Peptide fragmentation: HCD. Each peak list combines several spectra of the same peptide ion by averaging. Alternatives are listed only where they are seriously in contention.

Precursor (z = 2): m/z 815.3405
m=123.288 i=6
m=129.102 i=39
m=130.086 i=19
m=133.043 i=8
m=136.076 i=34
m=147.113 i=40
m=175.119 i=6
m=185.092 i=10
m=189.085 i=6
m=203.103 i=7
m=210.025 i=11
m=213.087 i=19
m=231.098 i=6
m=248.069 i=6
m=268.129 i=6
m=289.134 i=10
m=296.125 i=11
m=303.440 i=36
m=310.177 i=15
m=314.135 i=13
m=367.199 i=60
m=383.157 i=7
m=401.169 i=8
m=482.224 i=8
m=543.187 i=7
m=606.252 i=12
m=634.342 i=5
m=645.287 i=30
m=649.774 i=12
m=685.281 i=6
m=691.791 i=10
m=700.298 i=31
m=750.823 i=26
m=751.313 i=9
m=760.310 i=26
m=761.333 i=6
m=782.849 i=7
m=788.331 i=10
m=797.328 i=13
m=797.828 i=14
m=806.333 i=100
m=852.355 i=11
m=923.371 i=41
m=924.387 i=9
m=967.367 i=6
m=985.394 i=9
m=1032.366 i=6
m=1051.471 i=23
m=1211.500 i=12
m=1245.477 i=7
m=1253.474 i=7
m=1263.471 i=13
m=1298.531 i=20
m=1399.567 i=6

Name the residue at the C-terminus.
Lysine [K].

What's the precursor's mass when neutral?
First m/z − 1.00728, then × 2: 1628.666 Da.

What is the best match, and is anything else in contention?
ETTSC[Carbamidomethyl]KYDYDGYK (99%)

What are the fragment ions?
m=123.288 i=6 [unassigned]
m=129.102 i=39 [y1-H2O]
m=130.086 i=19 [y1-NH3]
m=133.043 i=8 [imm. C(cam)]
m=136.076 i=34 [imm. Y]
m=147.113 i=40 [y1]
m=175.119 i=6 [unassigned]
m=185.092 i=10 [unassigned]
m=189.085 i=6 [int(TS)]
m=203.103 i=7 [a2]
m=210.025 i=11 [unassigned]
m=213.087 i=19 [b2-H2O]
m=231.098 i=6 [b2]
m=248.069 i=6 [int(SC[Carbamidomethyl])]
m=268.129 i=6 [unassigned]
m=289.134 i=10 [int(C[Carbamidomethyl]K)]
m=296.125 i=11 [unassigned]
m=303.440 i=36 [unassigned]
m=310.177 i=15 [y2]
m=314.135 i=13 [b3-H2O]
m=367.199 i=60 [y3]
m=383.157 i=7 [unassigned]
m=401.169 i=8 [b4-H2O]
m=482.224 i=8 [y4]
m=543.187 i=7 [unassigned]
m=606.252 i=12 [y9 2+]
m=634.342 i=5 [unassigned]
m=645.287 i=30 [y5]
m=649.774 i=12 [y10 2+]
m=685.281 i=6 [unassigned]
m=691.791 i=10 [y11-NH3 2+]
m=700.298 i=31 [y11 2+]
m=750.823 i=26 [y12 2+]
m=751.313 i=9 [y12 2+ isotope]
m=760.310 i=26 [y6]
m=761.333 i=6 [unassigned]
m=782.849 i=7 [unassigned]
m=788.331 i=10 [unassigned]
m=797.328 i=13 [unassigned]
m=797.828 i=14 [unassigned]
m=806.333 i=100 [precursor-H2O 2+]
m=852.355 i=11 [b7-H2O]
m=923.371 i=41 [y7]
m=924.387 i=9 [y7 isotope]
m=967.367 i=6 [b8-H2O]
m=985.394 i=9 [b8]
m=1032.366 i=6 [unassigned]
m=1051.471 i=23 [y8]
m=1211.500 i=12 [y9]
m=1245.477 i=7 [b10-H2O]
m=1253.474 i=7 [unassigned]
m=1263.471 i=13 [b10]
m=1298.531 i=20 [y10]
m=1399.567 i=6 [y11]